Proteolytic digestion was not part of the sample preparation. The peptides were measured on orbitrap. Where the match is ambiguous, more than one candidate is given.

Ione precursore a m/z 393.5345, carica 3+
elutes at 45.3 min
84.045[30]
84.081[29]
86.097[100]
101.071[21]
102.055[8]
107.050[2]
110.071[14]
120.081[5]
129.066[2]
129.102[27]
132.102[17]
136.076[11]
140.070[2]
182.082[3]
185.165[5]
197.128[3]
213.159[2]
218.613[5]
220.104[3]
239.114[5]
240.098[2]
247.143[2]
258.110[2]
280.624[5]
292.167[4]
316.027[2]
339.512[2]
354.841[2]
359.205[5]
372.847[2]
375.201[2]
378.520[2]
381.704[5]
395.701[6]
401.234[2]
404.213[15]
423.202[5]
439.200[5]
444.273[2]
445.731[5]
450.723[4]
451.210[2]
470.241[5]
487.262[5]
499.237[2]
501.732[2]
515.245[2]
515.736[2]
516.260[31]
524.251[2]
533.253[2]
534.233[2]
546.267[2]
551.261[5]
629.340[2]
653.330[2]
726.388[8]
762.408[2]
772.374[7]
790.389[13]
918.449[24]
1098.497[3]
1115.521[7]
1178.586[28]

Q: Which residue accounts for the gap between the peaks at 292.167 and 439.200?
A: The difference is 147.033, which corresponds to methionine (M) with oxidation, residue mass 147.035.

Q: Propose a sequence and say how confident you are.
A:
  KYM[+15.9949]LTHQEL (confidence 99%)

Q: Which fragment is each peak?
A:
immonium E-18: 84.045
immonium K-17: 84.081
immonium L/I: 86.097
immonium Q: 101.071
immonium E: 102.055
immonium H: 110.071
y1: 132.102
immonium Y: 136.076
b3^2+: 220.104
internal TH: 239.114
internal QE-18: 240.098
internal QE: 258.110
b2: 292.167
b3-64: 375.201
b6^2+: 395.701
b3: 439.200
b7-18^2+: 450.723
b7-17^2+: 451.210
internal M[+15.9949]LTH: 499.237
b8-18^2+: 515.245
b8-17^2+: 515.736
b8^2+: 524.251
b5: 653.330
b6-18: 772.374
b6: 790.389
b7: 918.449
p: 1178.586
Further peaks fit a co-eluting peptide: RMIDIQTRM[+15.9949], 3+, precursor 393.87. Ions: b3 401.234, y3 423.202, b4 516.260, y4 551.261, b5 629.340